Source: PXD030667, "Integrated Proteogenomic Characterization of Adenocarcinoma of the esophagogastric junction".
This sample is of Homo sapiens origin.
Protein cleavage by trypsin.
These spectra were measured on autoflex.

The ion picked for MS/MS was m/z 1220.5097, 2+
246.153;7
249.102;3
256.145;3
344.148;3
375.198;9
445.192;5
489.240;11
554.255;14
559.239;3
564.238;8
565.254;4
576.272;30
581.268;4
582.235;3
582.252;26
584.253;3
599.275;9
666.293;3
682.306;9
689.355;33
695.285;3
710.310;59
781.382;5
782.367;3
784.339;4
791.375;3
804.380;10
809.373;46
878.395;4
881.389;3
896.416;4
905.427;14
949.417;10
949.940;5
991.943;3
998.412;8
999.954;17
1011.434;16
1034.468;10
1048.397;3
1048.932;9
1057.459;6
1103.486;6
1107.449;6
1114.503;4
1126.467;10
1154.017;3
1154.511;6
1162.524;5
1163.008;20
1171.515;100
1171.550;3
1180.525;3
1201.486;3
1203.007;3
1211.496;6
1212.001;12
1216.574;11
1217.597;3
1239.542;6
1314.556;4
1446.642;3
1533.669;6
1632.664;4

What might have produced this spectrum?
DLDTHQVSDDLS(ph)ETDISNEAR
Assignment confidence: very strong, 99%
Close rivals: none in contention

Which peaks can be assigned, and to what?
246.153: y(2); 344.148: b(3); 375.198: y(3); 445.192: b(4); 489.240: y(4); 554.255: a(5); 559.239: y(5)-NH3; 564.238: b(5)-H2O; 576.272: y(5); 582.252: b(5); 689.355: y(6); 710.310: b(6); 781.382: a(7); 791.375: b(7)-H2O; 804.380: y(7); 809.373: b(7); 878.395: b(8)-H2O; 896.416: b(8); 905.427: y(8); 949.417: y(17)-H3PO4++; 998.412: y(17)++; 999.954: y(18)-H3PO4++; 1011.434: b(9); 1034.468: y(9); 1048.932: y(18)++; 1057.459: y(19)-H3PO4++; 1103.486: y(10)-H3PO4; 1126.467: b(10); 1163.008: y(20)++; 1171.515: precursor-H3PO4++; 1201.486: y(10); 1211.496: precursor-H2O++; 1212.001: precursor-NH3++; 1216.574: y(11)-H3PO4; 1239.542: b(11); 1314.556: y(11); 1446.642: y(13)-H3PO4; 1533.669: y(14)-H3PO4

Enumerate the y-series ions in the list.
y2, y3, y4, y5, y6, y7, y8, y9, y10, y11, y17, y18 and y20.

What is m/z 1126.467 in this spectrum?
Ion b(10) is the peak at m/z 1126.467: the first 10 residues (DLDTHQVSDD), charge 1+.

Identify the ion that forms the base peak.
The peak at m/z 1171.515 is the ion precursor-H3PO4++, which here means the whole peptide after loss of phosphoric acid.

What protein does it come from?
Rab effector MyRIP (MYRIP, Q8NFW9), residues 550 to 570.